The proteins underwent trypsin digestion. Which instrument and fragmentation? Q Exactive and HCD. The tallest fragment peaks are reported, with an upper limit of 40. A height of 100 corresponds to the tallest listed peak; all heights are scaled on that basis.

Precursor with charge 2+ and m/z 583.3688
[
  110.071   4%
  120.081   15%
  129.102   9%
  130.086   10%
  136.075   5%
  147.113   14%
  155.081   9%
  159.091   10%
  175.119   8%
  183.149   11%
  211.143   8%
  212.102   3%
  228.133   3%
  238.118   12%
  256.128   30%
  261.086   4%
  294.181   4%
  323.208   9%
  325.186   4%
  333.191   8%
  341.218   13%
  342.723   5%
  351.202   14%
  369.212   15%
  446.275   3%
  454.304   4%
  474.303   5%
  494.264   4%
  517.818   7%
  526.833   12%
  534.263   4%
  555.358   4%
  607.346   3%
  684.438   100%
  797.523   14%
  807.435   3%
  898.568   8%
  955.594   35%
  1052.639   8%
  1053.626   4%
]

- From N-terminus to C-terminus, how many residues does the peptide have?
  Number of residues: 11.

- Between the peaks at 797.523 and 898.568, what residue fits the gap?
  Gap: 101.045 | Match: threonine (T) | Residue mass: 101.048

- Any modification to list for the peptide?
  None.

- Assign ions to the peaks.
  y1 175.119, y4 474.303, y6 684.438, y6++ 342.723, y7 797.523, y8 898.568, y9 955.594, y10 1052.639, b2 211.143, b4 369.212, y10-H2O++ 517.818, b4-H2O 351.202, a2 183.149, a4 341.218, int. PG 155.081, int. PGT-H2O 238.118, int. PGT 256.128

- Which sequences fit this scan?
  LPGTLPITVVR
Confidence in the match: 99%

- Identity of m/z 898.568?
  The identity of the m/z 898.568 peak is y8: the last 8 residues (TLPITVVR), charge 1+.

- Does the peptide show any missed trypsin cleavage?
  Zero missed sites.

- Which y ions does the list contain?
  y1, y4, y6, y7, y8, y9 and y10.